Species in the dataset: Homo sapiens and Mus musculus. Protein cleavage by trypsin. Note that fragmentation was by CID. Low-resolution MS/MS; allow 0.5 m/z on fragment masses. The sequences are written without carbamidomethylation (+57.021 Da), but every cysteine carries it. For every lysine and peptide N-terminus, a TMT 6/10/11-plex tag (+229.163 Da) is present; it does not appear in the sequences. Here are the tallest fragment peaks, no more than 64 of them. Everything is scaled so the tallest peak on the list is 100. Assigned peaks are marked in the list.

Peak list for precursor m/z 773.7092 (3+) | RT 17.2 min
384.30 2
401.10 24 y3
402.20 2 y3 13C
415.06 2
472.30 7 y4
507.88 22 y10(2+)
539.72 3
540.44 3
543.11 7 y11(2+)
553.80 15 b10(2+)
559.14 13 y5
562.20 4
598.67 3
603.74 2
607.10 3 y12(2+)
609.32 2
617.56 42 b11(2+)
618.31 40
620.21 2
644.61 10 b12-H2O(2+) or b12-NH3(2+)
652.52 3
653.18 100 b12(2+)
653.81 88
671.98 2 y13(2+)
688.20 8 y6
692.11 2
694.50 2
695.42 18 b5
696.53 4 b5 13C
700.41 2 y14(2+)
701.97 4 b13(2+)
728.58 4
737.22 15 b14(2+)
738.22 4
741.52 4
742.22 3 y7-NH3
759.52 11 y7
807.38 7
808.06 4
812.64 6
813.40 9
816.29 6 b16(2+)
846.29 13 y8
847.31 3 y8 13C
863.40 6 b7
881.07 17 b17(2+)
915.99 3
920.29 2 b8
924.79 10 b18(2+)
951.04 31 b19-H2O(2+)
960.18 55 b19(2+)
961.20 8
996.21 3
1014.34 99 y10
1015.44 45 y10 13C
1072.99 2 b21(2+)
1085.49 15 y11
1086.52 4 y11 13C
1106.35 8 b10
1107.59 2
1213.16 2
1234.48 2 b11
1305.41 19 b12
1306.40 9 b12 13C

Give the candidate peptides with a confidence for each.
* HAAGEPAGGEQAPASAESAPER (prob. 0.99)

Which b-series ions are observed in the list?
b5, b7, b8, b10, b11, b12, b13, b14, b16, b17, b18, b19 and b21.

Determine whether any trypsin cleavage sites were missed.
There are none.